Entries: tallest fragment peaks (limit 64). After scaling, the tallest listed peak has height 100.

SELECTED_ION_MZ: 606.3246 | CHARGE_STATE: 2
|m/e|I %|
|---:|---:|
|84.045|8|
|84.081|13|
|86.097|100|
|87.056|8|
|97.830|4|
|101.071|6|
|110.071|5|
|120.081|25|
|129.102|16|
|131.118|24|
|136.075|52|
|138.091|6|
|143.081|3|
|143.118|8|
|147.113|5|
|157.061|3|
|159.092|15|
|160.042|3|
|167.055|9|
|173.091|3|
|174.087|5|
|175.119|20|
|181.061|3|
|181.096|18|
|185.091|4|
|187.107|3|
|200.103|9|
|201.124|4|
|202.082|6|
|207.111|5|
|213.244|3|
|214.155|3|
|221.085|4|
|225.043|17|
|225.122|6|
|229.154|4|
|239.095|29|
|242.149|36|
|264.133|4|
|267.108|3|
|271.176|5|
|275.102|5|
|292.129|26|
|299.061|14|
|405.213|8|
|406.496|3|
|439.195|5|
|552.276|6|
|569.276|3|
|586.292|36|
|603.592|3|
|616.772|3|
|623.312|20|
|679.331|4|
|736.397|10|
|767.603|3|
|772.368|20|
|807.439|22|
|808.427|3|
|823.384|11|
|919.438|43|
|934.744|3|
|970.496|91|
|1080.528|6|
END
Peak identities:
ion	m/z
y1	175.119
y4	552.276
y5	623.312
y6	736.397
y7	807.439
y8	970.496
b2	242.149
b3	405.213
b2-NH3	225.122
a2	214.155
internal-AT	173.091
internal-QY-CO	264.133
internal-QY	292.129
Imm-E-H2O	84.045
Imm-L/I	86.097
Imm-Q	101.071
Imm-F	120.081
Imm-Y	136.075
Suggested sequence: IQYAIATFER 99%
Chemical formula: C56H86N14O16; Error: +0.0 ppm; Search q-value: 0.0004; Residues the ladder does not order: I1-Q2, T7-E9

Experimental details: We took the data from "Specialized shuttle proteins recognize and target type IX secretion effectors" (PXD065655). The sample comes from Flavobacterium johnsoniae. The study asks which PorP/SprF-like shuttle proteins recognize Type B C-terminal domains (CTDs) of type IX secretion substrates in Flavobacterium johnsoniae. Strains producing sfGFP fused to various CTDs, or periplasmic sfGFP as a control, were cross-linked and anti-GFP pull-downs were analysed by label-free quantitative proteomics, with three biological replicates each injected three times. Recorded for this sample: strain: CJ1827 (streptomycin-resistant derivative of ATCC 17061); material: cell lysate; medium: Casitone Yeast Extract (CYE); extract: anti-GFP co-immunoprecipitation after DSSO cross-linking. The sample was digested using trypsin. What were the spectra measured on? Q Exactive Plus. Fragments with a clear isotope pattern were recalculated as singly charged ions.